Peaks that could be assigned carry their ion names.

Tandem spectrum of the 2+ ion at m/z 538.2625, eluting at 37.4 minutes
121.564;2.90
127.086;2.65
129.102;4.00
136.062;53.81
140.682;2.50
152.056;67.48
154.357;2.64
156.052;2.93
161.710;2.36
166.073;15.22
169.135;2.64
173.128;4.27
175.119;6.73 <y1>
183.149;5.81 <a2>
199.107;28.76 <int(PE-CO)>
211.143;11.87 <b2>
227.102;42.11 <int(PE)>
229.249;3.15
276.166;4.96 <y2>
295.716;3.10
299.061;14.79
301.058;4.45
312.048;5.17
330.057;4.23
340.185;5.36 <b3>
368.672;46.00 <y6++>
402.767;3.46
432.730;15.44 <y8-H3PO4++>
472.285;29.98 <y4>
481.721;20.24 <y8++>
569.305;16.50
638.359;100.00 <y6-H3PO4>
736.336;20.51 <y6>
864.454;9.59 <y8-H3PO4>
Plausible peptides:
* IPEPS[Phospho]PVTR	99%
Mods: phosphorylation on S5
Theoretical neutral mass: 1074.5111 Da
Intensity explained: 61%
From protein: Kinesin-like protein KIF21A (KIF21A, Q7Z4S6)
Position in protein: 1235-1243
Species: Homo sapiens
Residues whose order the peaks leave open: P4-S5, P6-V7

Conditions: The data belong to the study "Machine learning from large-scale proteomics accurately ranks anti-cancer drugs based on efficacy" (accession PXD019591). The material is from Homo sapiens. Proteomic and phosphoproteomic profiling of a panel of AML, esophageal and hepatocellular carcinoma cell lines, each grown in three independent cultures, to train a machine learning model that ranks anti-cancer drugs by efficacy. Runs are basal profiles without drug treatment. Sample conditions: material: cancer cell line. For digestion, trypsin was used. The spectra were recorded on Q Exactive Plus.